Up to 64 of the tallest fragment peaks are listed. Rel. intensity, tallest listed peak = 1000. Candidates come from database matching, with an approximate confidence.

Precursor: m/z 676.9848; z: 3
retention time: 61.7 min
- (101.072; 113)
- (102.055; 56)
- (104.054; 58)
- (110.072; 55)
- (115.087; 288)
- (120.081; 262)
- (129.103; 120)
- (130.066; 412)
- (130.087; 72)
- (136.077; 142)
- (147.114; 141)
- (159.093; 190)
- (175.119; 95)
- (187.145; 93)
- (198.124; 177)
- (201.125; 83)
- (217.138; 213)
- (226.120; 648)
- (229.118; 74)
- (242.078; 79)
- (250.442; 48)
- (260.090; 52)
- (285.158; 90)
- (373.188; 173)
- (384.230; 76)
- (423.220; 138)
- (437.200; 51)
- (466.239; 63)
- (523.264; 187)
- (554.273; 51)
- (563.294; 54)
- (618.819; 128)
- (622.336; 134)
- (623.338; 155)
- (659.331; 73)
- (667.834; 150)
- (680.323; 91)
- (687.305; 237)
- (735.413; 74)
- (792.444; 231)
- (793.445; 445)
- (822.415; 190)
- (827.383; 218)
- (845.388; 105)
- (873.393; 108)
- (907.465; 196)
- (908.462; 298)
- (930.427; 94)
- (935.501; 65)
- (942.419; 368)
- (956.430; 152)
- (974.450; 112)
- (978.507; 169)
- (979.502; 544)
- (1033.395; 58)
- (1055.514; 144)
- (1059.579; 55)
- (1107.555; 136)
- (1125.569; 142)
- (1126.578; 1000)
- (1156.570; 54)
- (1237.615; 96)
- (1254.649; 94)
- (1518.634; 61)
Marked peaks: 130.066 -> y2-NH3++ | 942.419 -> y7+ | 120.081 -> imm(F) | 687.305 -> b6+ | 827.383 -> y6+ | 159.093 -> imm(W) | 956.430 -> b8-H2O+ | 1055.514 -> y8+ | 147.114 -> y1+ | 423.220 -> y3+ | 129.103 -> y1-H2O+ | 101.072 -> imm(Q) | 974.450 -> b8+ | 873.393 -> b7+ | 845.388 -> a7+ | 680.323 -> y5+ | 130.087 -> y1-NH3+ | 102.055 -> imm(E) | 1156.570 -> y9+ | 437.200 -> b7++
Likeliest peptide: NTRGEEWTIDFEQFEK, 99%
Mods: none
Elemental formula: C90H129N23O31
Calculated monoisotopic mass: 2027.9225 Da
Precursor error: +5.0 ppm
Share of listed intensity explained: 30%
Cleavages seen: 8 of 15
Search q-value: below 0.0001
From protein: Probable kynurenine--oxoglutarate transaminase BNA3 (BNA3, P47039)
Taxon: Saccharomyces cerevisiae
Measured neutral mass: 2027.933 Da
Order taken from the database: N1-E6, E12-Q13, F14-E15

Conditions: Sampled organism(s): Saccharomyces cerevisiae. The sample: material: mitochondria; genotype: wild type; method: Orbitrap Exploris 480, DDA positive mode. The peptides result from digestion with trypsin. The fragmentation method was HCD.